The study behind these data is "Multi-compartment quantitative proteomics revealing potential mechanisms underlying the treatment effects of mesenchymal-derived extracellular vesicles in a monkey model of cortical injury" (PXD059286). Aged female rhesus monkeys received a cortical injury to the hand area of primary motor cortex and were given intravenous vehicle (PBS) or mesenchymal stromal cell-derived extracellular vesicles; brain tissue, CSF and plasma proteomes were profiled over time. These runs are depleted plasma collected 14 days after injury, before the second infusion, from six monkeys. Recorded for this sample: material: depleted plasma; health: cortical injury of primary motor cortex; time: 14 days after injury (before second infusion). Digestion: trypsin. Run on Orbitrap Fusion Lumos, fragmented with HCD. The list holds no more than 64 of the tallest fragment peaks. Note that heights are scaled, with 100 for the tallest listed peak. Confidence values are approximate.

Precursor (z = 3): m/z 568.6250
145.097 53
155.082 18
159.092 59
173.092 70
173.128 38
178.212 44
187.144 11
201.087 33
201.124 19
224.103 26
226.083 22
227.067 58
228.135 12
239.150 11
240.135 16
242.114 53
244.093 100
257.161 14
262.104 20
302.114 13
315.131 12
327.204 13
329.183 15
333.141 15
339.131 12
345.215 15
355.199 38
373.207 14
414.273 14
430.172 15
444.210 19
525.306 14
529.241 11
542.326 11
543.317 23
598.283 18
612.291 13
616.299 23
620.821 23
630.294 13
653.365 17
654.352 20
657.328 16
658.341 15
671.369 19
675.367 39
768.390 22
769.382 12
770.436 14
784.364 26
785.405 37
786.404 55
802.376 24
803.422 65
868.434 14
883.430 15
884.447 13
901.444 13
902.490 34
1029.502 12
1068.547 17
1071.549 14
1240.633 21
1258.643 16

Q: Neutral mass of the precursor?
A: It is 1702.853 Da, since (m/z − 1.00728) × 3 gives that value.

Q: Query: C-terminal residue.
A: Residue: asparagine (N).

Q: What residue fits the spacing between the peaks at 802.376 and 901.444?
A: Peak-to-peak difference 99.068; matches valine (V), residue mass 99.068.

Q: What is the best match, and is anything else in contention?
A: ATSIQDWVQKTIAEN
P(correct): 0.99

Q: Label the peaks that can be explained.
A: 244.093: y2-H2O; 173.092: b2; 803.422: y7; 159.092: immonium W; 786.404: b14²⁺; 242.114: b3-H2O; 145.097: a2; 675.367: y6; 173.128: int SI-CO; 355.199: b4-H2O; 785.405: y7-H2O; 902.490: y8; 201.087: int AE; 784.364: b7-H2O; 802.376: b7; 620.821: b11-H2O²⁺; 616.299: b6; 1240.633: b11-H2O; 262.104: y2; 201.124: int SI; 444.210: int SIQD; 155.082: b2-H2O; 598.283: b6-H2O; 1258.643: b11; 657.328: y11-H2O²⁺; 333.141: y3; 430.172: int QDW; 883.430: b8-H2O; 345.215: a4; 658.341: y6-NH3; 329.183: y6-H2O²⁺; 1071.549: y9-NH3; 373.207: b4; 257.161: int QK; 414.273: int KTIA; 302.114: int DW; 901.444: b8; 228.135: int VQ; 1029.502: b9; 315.131: y3-H2O; 529.241: int QDWV